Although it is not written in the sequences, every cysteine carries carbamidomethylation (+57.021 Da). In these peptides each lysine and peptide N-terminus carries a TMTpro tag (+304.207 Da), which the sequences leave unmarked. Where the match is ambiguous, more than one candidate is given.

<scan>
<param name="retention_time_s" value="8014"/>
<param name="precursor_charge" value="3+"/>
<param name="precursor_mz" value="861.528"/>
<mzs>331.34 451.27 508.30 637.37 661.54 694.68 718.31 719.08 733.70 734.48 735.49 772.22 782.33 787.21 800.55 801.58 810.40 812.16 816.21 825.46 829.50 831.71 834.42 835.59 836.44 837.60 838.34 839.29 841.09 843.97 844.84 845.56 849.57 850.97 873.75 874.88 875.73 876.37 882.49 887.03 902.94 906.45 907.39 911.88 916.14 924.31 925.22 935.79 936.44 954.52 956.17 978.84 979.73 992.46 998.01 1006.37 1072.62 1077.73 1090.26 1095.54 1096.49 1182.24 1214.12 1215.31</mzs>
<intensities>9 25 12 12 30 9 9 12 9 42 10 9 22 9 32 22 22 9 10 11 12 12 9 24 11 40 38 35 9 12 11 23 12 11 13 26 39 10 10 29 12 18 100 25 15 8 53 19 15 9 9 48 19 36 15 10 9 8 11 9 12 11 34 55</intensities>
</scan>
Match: IFEKPVLGALATPGEK [99%]
Molecular formula: C102[13C]21H203N21[15N]6O31
Theoretical neutral mass: 2581.5665 Da
Explained intensity: 17%
Cleavages seen: 5 of 15
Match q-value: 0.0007
Protein: Transforming acidic coiled-coil-containing protein 2 (TACC2, O95359)
Species: Homo sapiens
Ions assigned:
* 451.27 = y1
* 637.37 = y3
* 734.48 = y4
* 735.49 = y4 isotope
* 835.59 = y5
* 836.44 = y5 isotope
* 874.88 = b11++
* 906.45 = y6
* 925.22 = b12++

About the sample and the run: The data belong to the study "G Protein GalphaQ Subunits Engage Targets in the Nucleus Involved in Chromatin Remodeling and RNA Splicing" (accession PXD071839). Material from Homo sapiens was analysed. The sample: strain: HEK293A; material: cells; extract: streptavidin pulldown of biotinylated proteins; multiplexed conditions: Galphaq(Q209L)-TurboID, Galphaq(wild type)-TurboID, TurboID-CaaX control. Proteins were subjected to digestion with trypsin. Acquisition details: instrument Orbitrap Fusion, fragmentation CID. Fragments were measured at unit resolution, so match them within 0.5 m/z.